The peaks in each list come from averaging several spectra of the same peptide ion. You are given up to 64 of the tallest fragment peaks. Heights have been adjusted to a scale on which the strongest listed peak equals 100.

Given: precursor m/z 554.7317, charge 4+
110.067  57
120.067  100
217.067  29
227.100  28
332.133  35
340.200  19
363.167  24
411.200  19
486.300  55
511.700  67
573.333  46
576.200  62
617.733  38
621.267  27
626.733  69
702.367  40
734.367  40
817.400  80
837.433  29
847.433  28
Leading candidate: HSWHDEDDETFDESPELK [0.90]
PTMs: none | Source protein: Protein piccolo (Pclo, Q9JKS6) | Position in protein: 1574-1591
Peaks accounted for:
- 110.067: a1
- 227.100: internal-PE
- 332.133: b5^2+
- 486.300: y4
- 511.700: b8^2+
- 573.333: y5
- 576.200: b9^2+
- 617.733: b10-H2O^2+
- 626.733: b10^2+
- 702.367: y6
- 817.400: y7

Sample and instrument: The sample comes from Rattus norvegicus. Fragmentation used: CID.